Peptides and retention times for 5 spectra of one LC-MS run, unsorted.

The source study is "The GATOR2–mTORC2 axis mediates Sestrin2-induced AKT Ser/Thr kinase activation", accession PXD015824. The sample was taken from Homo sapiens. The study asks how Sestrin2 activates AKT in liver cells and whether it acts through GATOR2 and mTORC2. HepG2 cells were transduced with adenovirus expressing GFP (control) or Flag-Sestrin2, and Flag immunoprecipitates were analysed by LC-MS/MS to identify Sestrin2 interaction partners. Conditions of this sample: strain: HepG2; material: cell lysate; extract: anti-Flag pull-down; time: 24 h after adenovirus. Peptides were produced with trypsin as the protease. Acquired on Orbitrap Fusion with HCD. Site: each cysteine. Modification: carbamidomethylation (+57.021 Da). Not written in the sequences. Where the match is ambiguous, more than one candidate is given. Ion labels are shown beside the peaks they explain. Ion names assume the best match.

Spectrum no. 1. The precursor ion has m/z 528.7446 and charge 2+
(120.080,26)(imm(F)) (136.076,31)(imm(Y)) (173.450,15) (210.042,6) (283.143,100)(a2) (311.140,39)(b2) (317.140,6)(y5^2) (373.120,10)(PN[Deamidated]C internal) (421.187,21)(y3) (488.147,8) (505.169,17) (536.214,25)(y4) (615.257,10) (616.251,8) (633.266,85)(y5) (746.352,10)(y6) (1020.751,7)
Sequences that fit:
- FYLPN[Deamidated]CNK: 0.95
Elution time: 69.6 minutes

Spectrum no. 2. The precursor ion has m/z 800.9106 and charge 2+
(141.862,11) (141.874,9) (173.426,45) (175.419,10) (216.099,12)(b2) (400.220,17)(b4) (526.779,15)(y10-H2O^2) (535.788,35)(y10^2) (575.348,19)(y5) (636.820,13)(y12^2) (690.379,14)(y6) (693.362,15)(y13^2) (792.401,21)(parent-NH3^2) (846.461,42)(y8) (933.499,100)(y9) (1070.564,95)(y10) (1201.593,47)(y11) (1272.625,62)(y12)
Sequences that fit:
- NTIAMHSGVDTSVLR: 0.99
Elution time: 61.5 minutes

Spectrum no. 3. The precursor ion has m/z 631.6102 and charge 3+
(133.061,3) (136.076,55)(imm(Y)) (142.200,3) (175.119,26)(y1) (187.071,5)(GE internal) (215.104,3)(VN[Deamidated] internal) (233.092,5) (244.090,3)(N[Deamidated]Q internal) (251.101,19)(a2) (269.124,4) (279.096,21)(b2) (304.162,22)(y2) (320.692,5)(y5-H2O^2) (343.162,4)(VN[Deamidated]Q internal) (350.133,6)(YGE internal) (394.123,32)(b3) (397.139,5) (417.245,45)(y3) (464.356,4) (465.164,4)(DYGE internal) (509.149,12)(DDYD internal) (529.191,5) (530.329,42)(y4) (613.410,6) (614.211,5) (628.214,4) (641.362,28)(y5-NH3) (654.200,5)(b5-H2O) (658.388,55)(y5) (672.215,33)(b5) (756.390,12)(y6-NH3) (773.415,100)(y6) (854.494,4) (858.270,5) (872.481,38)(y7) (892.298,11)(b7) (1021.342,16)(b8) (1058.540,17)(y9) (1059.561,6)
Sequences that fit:
- YDDYDYGEVN[Deamidated]QLLER: 0.98
Elution time: 113.7 minutes

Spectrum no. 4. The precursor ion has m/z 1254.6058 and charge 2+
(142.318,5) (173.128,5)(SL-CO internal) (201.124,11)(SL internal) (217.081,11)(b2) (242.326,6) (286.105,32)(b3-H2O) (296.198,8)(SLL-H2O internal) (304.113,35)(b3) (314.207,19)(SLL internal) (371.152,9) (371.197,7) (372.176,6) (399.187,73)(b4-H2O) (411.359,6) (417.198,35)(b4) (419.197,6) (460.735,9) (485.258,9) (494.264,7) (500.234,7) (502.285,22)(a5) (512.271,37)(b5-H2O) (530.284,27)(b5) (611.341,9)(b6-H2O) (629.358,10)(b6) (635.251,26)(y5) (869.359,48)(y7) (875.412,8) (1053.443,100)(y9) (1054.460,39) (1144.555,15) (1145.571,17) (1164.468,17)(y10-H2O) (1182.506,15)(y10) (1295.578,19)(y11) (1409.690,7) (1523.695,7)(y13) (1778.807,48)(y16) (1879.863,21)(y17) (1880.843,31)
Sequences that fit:
- SESLLVTPSADILEPSPHPDMLC: 0.99
Elution time: 127.0 minutes

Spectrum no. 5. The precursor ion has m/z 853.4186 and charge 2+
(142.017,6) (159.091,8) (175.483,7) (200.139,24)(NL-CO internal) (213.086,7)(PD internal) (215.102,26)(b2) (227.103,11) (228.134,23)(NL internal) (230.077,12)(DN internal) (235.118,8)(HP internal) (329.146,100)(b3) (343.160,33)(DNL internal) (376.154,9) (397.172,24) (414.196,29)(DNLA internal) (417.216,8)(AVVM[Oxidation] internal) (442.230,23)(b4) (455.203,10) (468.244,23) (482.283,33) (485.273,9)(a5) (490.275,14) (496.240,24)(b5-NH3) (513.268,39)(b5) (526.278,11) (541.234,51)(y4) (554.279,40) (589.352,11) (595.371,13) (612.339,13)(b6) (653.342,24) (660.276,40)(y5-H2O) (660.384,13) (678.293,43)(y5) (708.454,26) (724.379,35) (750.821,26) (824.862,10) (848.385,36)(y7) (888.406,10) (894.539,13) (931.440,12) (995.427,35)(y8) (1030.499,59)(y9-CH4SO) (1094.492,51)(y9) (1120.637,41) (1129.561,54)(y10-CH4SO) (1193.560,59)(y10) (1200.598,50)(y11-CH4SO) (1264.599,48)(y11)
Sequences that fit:
- VDNLAVVM[Oxidation]GLHPDYF: 0.99
Elution time: 115.7 minutes